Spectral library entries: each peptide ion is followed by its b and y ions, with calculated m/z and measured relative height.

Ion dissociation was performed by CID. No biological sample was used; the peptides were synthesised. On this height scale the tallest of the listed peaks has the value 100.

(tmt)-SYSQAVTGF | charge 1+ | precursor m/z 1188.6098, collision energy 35
x=480.266 i=6 ion=b(2)
x=567.298 i=7 ion=b(3)
x=695.356 i=30 ion=b(4)
x=766.393 i=77 ion=b(5)
x=865.462 i=100 ion=b(6)
x=966.509 i=53 ion=b(7)
x=1023.531 i=23 ion=b(8)

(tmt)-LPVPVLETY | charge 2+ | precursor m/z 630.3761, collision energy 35
x=182.081 i=1 ion=y(1)
x=283.129 i=16 ion=y(2)
x=343.254 i=2 ion=b(1)
x=412.171 i=5 ion=y(3)
x=440.307 i=1 ion=b(2)
x=525.255 i=7 ion=y(4)
x=539.375 i=100 ion=b(3)
x=721.377 i=25 ion=y(6)
x=735.497 i=16 ion=b(5)
x=848.581 i=14 ion=b(6)
x=917.498 i=2 ion=y(8)
x=977.623 i=25 ion=b(7)
x=1078.671 i=2 ion=b(8)

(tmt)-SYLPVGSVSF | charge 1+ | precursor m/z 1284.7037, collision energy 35
x=480.266 i=28 ion=b(2)
x=593.350 i=100 ion=b(3)
x=690.402 i=10 ion=b(4)
x=692.361 i=31 ion=y(7)
x=789.471 i=45 ion=b(5)
x=805.445 i=9 ion=y(8)
x=846.492 i=23 ion=b(6)
x=933.524 i=56 ion=b(7)
x=968.509 i=1 ion=y(9)
x=1032.593 i=67 ion=b(8)
x=1119.625 i=54 ion=b(9)

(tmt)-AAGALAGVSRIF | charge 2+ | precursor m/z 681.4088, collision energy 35
x=279.170 i=1 ion=y(2)
x=301.207 i=18 ion=b(1)
x=339.700 i=2 ion=y(6) 2+
x=372.244 i=18 ion=b(2)
x=435.271 i=2 ion=y(3)
x=495.790 i=1 ion=y(10) 2+
x=500.303 i=20 ion=b(4)
x=522.303 i=6 ion=y(4)
x=531.309 i=1 ion=y(11) 2+
x=542.327 i=100 ion=b(10) 2+
x=598.869 i=26 ion=b(11) 2+
x=613.387 i=34 ion=b(5)
x=621.372 i=2 ion=y(5)
x=684.424 i=9 ion=b(6)
x=741.446 i=32 ion=b(7)
x=749.430 i=18 ion=y(7)
x=840.514 i=19 ion=b(8)
x=862.515 i=13 ion=y(8)
x=927.546 i=7 ion=b(9)
x=990.573 i=24 ion=y(10)
x=1061.610 i=30 ion=y(11)

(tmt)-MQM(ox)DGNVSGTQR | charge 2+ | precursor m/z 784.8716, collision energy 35
x=303.178 i=1 ion=y(2)
x=361.211 i=6 ion=b(1)
x=461.247 i=6 ion=y(4)
x=489.269 i=4 ion=b(2)
x=548.279 i=6 ion=y(5)
x=636.305 i=2 ion=b(3)
x=647.347 i=3 ion=y(6)
x=751.332 i=46 ion=b(4)
x=761.390 i=3 ion=y(7)
x=818.411 i=100 ion=y(8)
x=922.396 i=5 ion=b(6)
x=933.438 i=7 ion=y(9)
x=1021.464 i=8 ion=b(7)
x=1080.474 i=2 ion=y(10)
x=1108.496 i=4 ion=b(8)
x=1208.532 i=2 ion=y(11)
x=1266.566 i=2 ion=b(10)
x=1394.624 i=3 ion=b(11)

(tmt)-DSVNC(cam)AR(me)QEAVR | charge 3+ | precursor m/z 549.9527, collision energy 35
x=175.119 i=15 ion=y(1)
x=274.187 i=2 ion=y(2)
x=345.197 i=37 ion=b(1)
x=386.725 i=3 ion=y(6) 2+
x=422.243 i=5 ion=y(7) 2+
x=432.229 i=9 ion=b(2)
x=474.267 i=11 ion=y(4)
x=502.259 i=14 ion=y(8) 2+
x=523.766 i=7 ion=b(7) 2+
x=531.298 i=27 ion=b(3)
x=559.280 i=4 ion=y(9) 2+
x=587.795 i=6 ion=b(8) 2+
x=602.326 i=24 ion=y(5)
x=608.814 i=5 ion=y(10) 2+
x=645.341 i=15 ion=b(4)
x=652.317 i=80 ion=b(9) 2+
x=687.835 i=66 ion=b(10) 2+
x=737.370 i=100 ion=b(11) 2+
x=805.371 i=6 ion=b(5)
x=876.408 i=8 ion=b(6)

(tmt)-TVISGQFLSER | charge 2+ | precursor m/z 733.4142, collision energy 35
x=304.162 i=6 ion=y(2)
x=331.218 i=55 ion=b(1)
x=391.194 i=9 ion=y(3)
x=430.286 i=77 ion=b(2)
x=504.278 i=8 ion=y(4)
x=543.370 i=66 ion=b(3)
x=630.402 i=33 ion=b(4)
x=651.346 i=14 ion=y(5)
x=687.424 i=11 ion=b(5)
x=779.405 i=7 ion=y(6)
x=815.482 i=60 ion=b(6)
x=836.426 i=39 ion=y(7)
x=923.458 i=100 ion=y(8)
x=962.551 i=49 ion=b(7)
x=1036.542 i=88 ion=y(9)
x=1075.635 i=40 ion=b(8)
x=1135.611 i=64 ion=y(10)
x=1162.667 i=13 ion=b(9)
x=1291.710 i=34 ion=b(10)

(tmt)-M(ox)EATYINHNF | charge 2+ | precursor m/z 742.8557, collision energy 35
x=280.129 i=5 ion=y(2)
x=377.206 i=3 ion=b(1)
x=417.188 i=18 ion=y(3)
x=506.248 i=6 ion=b(2)
x=531.231 i=16 ion=y(4)
x=577.285 i=6 ion=b(3)
x=603.295 i=62 ion=b(8) 2+
x=644.315 i=7 ion=y(5)
x=660.316 i=100 ion=b(9) 2+
x=678.333 i=11 ion=b(4)
x=807.378 i=4 ion=y(6)
x=841.396 i=26 ion=b(5)
x=908.426 i=4 ion=y(7)
x=954.480 i=45 ion=b(6)
x=979.463 i=5 ion=y(8)
x=1068.523 i=67 ion=b(7)
x=1108.506 i=2 ion=y(9)
x=1205.582 i=8 ion=b(8)

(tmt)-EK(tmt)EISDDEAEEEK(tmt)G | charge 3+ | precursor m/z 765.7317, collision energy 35
x=359.213 i=4 ion=b(1)
x=423.260 i=19 ion=b(3) 2+
x=433.297 i=12 ion=y(2)
x=479.802 i=7 ion=b(4) 2+
x=523.318 i=5 ion=b(5) 2+
x=562.340 i=16 ion=y(3)
x=580.832 i=76 ion=b(6) 2+
x=638.345 i=100 ion=b(7) 2+
x=691.382 i=23 ion=y(4)
x=702.867 i=48 ion=b(8) 2+
x=716.471 i=2 ion=b(2)
x=738.385 i=31 ion=b(9) 2+
x=790.362 i=2 ion=y(12) 2+
x=802.906 i=25 ion=b(10) 2+
x=820.425 i=16 ion=y(5)
x=845.513 i=3 ion=b(3)
x=867.428 i=22 ion=b(11) 2+
x=891.462 i=17 ion=y(6)
x=931.949 i=18 ion=b(12) 2+
x=958.597 i=2 ion=b(4)
x=968.991 i=5 ion=y(13) 2+
x=1020.505 i=23 ion=y(7)
x=1135.532 i=20 ion=y(8)
x=1160.656 i=2 ion=b(6)
x=1250.559 i=3 ion=y(9)
x=1275.683 i=2 ion=b(7)
x=1337.591 i=4 ion=y(10)
x=1404.726 i=1 ion=b(8)
x=1450.675 i=2 ion=y(11)

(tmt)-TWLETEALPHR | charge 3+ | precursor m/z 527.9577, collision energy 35
x=175.119 i=4 ion=y(1)
x=205.119 i=7 ion=y(3) 2+
x=261.661 i=3 ion=y(4) 2+
x=297.180 i=3 ion=y(5) 2+
x=312.178 i=4 ion=y(2)
x=361.701 i=2 ion=y(6) 2+
x=409.231 i=100 ion=y(3)
x=412.225 i=16 ion=y(7) 2+
x=476.746 i=3 ion=y(8) 2+
x=517.297 i=6 ion=b(2)
x=593.352 i=32 ion=y(5)
x=630.381 i=23 ion=b(3)
x=704.377 i=9 ion=b(10) 2+
x=722.394 i=11 ion=y(6)
x=759.424 i=34 ion=b(4)
x=823.442 i=11 ion=y(7)
x=860.472 i=7 ion=b(5)
x=952.485 i=1 ion=y(8)
x=989.514 i=6 ion=b(6)
x=1060.551 i=16 ion=b(7)
x=1173.635 i=3 ion=b(8)

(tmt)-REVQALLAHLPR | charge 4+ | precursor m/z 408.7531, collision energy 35
x=175.119 i=9 ion=y(1)
x=193.132 i=1 ion=y(3) 2+
x=258.161 i=2 ion=b(2) 2+
x=261.661 i=35 ion=y(4) 2+
x=272.172 i=42 ion=y(2)
x=297.180 i=7 ion=y(5) 2+
x=353.722 i=2 ion=y(6) 2+
x=371.724 i=6 ion=b(4) 2+
x=385.256 i=46 ion=y(3)
x=386.271 i=11 ion=b(1)
x=416.586 i=41 ion=b(9) 3+
x=445.782 i=4 ion=y(8) 2+
x=454.280 i=9 ion=b(10) 3+
x=463.785 i=50 ion=b(6) 2+
x=520.327 i=45 ion=b(7) 2+
x=522.315 i=20 ion=y(4)
x=555.845 i=100 ion=b(8) 2+
x=593.352 i=6 ion=y(5)
x=624.375 i=20 ion=b(9) 2+
x=706.436 i=1 ion=y(6)
x=926.562 i=1 ion=b(6)